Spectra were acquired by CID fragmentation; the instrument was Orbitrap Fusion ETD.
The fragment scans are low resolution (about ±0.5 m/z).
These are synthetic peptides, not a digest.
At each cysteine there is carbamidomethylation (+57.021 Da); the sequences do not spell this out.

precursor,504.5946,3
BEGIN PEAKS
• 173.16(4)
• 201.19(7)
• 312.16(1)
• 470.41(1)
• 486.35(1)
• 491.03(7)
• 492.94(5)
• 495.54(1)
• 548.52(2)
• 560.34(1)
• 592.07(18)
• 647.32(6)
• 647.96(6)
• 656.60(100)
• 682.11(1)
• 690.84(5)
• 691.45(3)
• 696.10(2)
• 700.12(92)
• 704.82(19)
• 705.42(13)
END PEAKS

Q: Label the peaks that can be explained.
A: 491.03 -> y8^2; 548.52 -> y9^2; 592.07 -> y10^2; 656.60 -> y11^2; 700.12 -> y12^2; 201.19 -> b2; 647.32 -> y11-18^2; 690.84 -> y12-18^2; 173.16 -> a2

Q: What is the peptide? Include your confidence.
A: LSESDYEKLNVSK - 99%

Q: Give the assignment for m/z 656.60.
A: m/z 656.60 is assigned as y11^2, that is, the last 11 residues (ESDYEKLNVSK), charge 2+.

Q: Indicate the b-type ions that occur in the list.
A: b2.

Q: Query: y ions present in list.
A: y8, y9, y10, y11 and y12.

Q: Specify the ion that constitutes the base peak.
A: mz=656.60; ion=y11^2; description=the last 11 residues (ESDYEKLNVSK), charge 2+